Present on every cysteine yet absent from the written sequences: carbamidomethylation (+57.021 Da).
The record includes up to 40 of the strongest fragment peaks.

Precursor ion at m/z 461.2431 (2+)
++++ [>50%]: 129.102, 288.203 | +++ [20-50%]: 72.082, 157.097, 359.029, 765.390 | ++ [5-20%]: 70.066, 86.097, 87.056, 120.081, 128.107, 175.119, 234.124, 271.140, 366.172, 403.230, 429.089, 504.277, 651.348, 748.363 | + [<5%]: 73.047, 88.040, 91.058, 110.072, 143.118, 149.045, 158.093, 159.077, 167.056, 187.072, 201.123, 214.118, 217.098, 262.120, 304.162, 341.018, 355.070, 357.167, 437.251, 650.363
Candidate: GVNFTDLR [almost certain]
Formula: C40H64N12O13
Calculated mass: 920.4716 Da
Error: +0.1 ppm
Explained intensity: 74%
Bonds covered: 6 of 7
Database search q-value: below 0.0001
Protein: Imidazole glycerol phosphate synthase subunit HisF (hisF, Q0RFX2)
Residues the ladder does not order: G1-V2
Explained peaks: a(2)+ = 129.10; y(2)+ = 288.20; b(2)+ = 157.10; imm(V) = 72.08; y(6)+ = 765.39; y(4)+ = 504.28; y(1)+ = 175.12; y(5)+ = 651.35; internal NF-CO = 234.12; imm(N) = 87.06; imm(L/I) = 86.10; imm(F) = 120.08; b(3)+ = 271.14; y(3)+ = 403.23; y(6)-NH3+ = 748.36; imm(D) = 88.04; internal NF = 262.12; y(1)-NH3+ = 158.09; internal VN = 214.12

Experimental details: Sample origin: Frankia alni ACN14a. Sample conditions: strain: ACN14a. Protein digestion was performed with trypsin. Spectrometer: Q Exactive.